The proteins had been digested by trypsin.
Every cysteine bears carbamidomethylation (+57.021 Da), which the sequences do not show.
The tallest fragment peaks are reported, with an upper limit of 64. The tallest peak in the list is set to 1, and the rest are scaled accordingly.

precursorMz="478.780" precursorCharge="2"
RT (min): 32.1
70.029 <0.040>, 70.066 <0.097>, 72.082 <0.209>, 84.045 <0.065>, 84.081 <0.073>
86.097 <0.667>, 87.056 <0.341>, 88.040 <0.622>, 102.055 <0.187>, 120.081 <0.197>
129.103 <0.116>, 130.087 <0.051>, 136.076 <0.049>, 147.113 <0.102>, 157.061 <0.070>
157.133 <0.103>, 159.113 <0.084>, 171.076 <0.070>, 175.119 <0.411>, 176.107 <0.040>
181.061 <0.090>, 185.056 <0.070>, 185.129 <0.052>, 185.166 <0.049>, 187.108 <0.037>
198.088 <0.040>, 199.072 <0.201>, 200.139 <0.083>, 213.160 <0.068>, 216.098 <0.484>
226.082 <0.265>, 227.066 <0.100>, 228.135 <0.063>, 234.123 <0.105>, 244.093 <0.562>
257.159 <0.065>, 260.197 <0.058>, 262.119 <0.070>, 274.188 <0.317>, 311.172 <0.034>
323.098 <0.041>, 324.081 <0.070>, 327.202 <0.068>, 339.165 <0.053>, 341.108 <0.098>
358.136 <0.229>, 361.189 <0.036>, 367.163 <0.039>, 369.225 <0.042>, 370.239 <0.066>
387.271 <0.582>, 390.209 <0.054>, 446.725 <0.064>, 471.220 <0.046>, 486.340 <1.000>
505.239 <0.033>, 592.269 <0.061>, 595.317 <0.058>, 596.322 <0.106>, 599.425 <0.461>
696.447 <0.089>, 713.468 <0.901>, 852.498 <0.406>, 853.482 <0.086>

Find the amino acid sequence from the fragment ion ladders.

Taking the precursor at m/z 478.780 with its charge of 2+, we get a neutral mass of 955.545 Da.

y ions, from the C-terminus, starting at water plus a proton (19.018):
y1 175.119: +156.101 = R
y2 274.188: +99.069 = V
y3 387.271: +113.083 = L/I
y4 486.340: +99.069 = V
y5 599.425: +113.085 = L/I
y6 713.468: +114.043 = N
Last y ion to MH+: 243.08 = a gap, perhaps D + Q, or E + N, or G + W

b fragments, read from the N-terminus, starting with one proton (1.007):
b2 244.093: +243.086 = a gap, perhaps D + Q, or E + N, or G + W
b3 358.136: +114.043 = N
b4 471.220: +113.084 = L/I

Putting the steps together: <243.086>NLVLVR. This is not a full sequence. Mass does not tell L from I, so L stands for either.

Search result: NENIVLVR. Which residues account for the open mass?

Gap 243.086 -> NE (243.086)
The whole peptide comes to 955.545 Da, against 955.545 measured.

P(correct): 99%
Ions assigned: imm. V at 72.08, imm. E-H2O at 84.05, imm. L/I at 86.10, a1 at 87.06, imm. E at 102.06, y1 at 175.12, int IV-CO at 185.17, int NI-CO at 200.14, int IV at 213.16, a2 at 216.10, b2-H2O at 226.08, b2-NH3 at 227.07, int NI at 228.14, b2 at 244.09, y2-NH3 at 257.16, y2 at 274.19, int NIV at 327.20, b3-NH3 at 341.11, b3 at 358.14, y3 at 387.27, b4 at 471.22, y4 at 486.34, y5 at 599.43, y6-NH3 at 696.45, y6 at 713.47